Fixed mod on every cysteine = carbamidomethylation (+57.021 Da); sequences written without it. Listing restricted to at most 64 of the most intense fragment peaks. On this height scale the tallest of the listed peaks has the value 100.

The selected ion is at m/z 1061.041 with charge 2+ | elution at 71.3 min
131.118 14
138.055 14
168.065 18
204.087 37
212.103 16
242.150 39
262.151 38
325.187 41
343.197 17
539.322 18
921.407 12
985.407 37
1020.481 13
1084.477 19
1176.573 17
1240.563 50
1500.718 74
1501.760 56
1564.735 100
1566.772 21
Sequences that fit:
1. IQTLTPNIGVVYSGM[+15.9949]GPDSR 0.90
Modified residues: oxidation on M15 | Protein match: Proteasome alpha-type subunits domain-containing protein (A0A3Q7IB13) | Measured neutral mass: 2120.067 Da
Explained peaks: 212.10 is PN internal, 242.15 is b2, 262.15 is y2, 325.19 is b3-H2O, 343.20 is b3, 539.32 is b5-H2O, 921.41 is y9-CH4SO, 985.41 is y9, 1020.48 is y10-CH4SO, 1084.48 is y10, 1240.56 is y12, 1564.74 is y15

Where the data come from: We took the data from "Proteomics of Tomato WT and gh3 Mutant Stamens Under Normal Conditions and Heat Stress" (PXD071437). This sample is of Solanum lycopersicum origin. Proteins were proteolysed with trypsin. Spectra were acquired on Q Exactive.